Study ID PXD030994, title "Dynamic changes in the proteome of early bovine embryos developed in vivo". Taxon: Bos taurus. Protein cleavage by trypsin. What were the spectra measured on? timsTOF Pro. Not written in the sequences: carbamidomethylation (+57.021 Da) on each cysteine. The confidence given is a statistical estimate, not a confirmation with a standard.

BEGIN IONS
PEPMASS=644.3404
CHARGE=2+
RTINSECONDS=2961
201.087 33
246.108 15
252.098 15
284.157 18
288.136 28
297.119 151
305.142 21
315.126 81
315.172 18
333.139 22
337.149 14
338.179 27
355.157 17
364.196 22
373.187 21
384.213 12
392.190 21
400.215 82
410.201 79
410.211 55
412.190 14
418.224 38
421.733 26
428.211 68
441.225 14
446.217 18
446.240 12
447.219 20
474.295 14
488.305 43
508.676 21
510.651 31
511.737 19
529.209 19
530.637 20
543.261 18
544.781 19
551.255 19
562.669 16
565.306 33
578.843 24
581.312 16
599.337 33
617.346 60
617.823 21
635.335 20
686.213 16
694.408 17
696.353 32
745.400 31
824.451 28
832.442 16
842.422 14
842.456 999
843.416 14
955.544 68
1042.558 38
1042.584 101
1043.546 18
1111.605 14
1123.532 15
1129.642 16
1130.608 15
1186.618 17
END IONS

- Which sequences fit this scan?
  TGSSIPQELLDK
Confidence in the match: firm

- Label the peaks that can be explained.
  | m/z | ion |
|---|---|
| 246.11 | b3 |
| 305.14 | a4 |
| 315.13 | b4-H2O |
| 333.14 | b4 |
| 337.15 | internal PQE-H2O |
| 355.16 | internal PQE |
| 364.20 | y6-H2O++ |
| 421.73 | y7++ |
| 428.21 | b5-H2O |
| 446.22 | b5 |
| 488.31 | y4 |
| 565.31 | y10++ |
| 599.34 | y5-H2O |
| 617.35 | y5 |
| 635.34 | precursor-H2O++ |
| 696.35 | internal PQELLD |
| 745.40 | y6 |
| 824.45 | y7-H2O |
| 842.46 | y7 |
| 955.54 | y8 |
| 1042.58 | y9 |
| 1111.61 | y10-H2O |
| 1186.62 | y11 |

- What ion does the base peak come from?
  It is y7 at m/z 842.456: the last 7 residues (PQELLDK), charge 1+.

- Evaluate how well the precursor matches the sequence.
  Calculated m/z: 644.3432; error: -4.3 ppm.

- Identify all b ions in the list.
  b3, b4 and b5.

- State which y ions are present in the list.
  y4, y5, y6, y7, y8, y9, y10 and y11.